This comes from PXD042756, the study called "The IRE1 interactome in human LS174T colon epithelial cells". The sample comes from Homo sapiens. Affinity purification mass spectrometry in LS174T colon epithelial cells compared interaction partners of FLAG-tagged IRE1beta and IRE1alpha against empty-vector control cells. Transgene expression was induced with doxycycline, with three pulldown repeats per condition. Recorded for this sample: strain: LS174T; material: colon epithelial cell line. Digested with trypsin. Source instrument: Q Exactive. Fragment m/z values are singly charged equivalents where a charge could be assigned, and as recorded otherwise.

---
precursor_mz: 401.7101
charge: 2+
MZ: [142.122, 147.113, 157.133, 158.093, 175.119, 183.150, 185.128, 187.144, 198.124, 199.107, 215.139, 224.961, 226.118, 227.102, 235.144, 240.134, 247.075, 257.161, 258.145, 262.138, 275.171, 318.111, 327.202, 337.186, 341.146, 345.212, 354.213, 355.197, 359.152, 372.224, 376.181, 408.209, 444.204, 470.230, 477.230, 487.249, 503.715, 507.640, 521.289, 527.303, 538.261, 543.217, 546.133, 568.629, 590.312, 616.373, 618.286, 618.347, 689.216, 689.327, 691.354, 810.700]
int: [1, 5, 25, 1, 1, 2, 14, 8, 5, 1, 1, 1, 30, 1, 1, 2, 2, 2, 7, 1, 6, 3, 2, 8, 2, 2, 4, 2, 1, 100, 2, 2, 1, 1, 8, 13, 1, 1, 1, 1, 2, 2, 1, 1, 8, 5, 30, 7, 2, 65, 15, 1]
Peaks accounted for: 147.113 is y1 +K | 275.171 is y2 +Q | 372.224 is y3 +P | 487.249 is y4 +D | 618.286 is y5 +M | 689.327 is y6 +A | 185.128 is b2 +IA | 257.161 is y2-H2O | 258.145 is y2-NH3 | 354.213 is y3-H2O | 355.197 is y3-NH3 | 157.133 is a2 | 198.124 is PQ-CO internal | 226.118 is PQ internal | 247.075 is MD internal | 318.111 is AMD internal | 341.146 is DPQ internal
Putative peptide: IAMDPQK, probability 0.99
Calculated monoisotopic mass: 801.4055 Da; Mass error: +0.2 ppm; Explained intensity: 76%; Bond coverage: 6 of 6; Specificity: one end was not made by the enzyme; Residues whose order the peaks leave open: none